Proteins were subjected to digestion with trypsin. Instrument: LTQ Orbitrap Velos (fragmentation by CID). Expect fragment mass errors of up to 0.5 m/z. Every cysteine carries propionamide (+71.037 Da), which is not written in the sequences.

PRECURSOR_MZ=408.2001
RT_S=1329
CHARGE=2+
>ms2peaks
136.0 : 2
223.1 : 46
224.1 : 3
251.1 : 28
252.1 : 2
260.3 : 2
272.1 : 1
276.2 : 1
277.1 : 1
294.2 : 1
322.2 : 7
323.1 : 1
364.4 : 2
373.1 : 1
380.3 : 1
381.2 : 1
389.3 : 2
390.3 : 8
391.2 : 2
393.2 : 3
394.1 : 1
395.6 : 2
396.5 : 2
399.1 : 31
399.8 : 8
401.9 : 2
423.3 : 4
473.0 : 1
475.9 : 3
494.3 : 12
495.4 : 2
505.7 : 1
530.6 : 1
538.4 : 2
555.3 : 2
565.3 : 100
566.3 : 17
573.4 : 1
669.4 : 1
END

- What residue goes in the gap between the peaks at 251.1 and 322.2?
  For a gap of 71.1, the match is alanine (A), with residue mass 71.0.

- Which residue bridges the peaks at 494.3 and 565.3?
  Observed difference: 71.0. Matching residue: alanine (A). Residue mass: 71.0.

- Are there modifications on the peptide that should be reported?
  No reportable modification.

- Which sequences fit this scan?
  {"SYAAFEK": "99%"}

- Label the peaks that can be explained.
  423.3 = y3 +FEK, 494.3 = y4 +A, 565.3 = y5 +A, 251.1 = b2 +SY, 322.2 = b3 +A, 393.2 = b4 +A, 223.1 = a2, 399.1 = prec-H2O^2, 495.4 = y4 M+1, 566.3 = y5 M+1

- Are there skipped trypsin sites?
  The peptide contains none.

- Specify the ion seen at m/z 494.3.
  Ion: y4. m/z: 494.3. Corresponds to the last 4 residues (AFEK), charge 1+.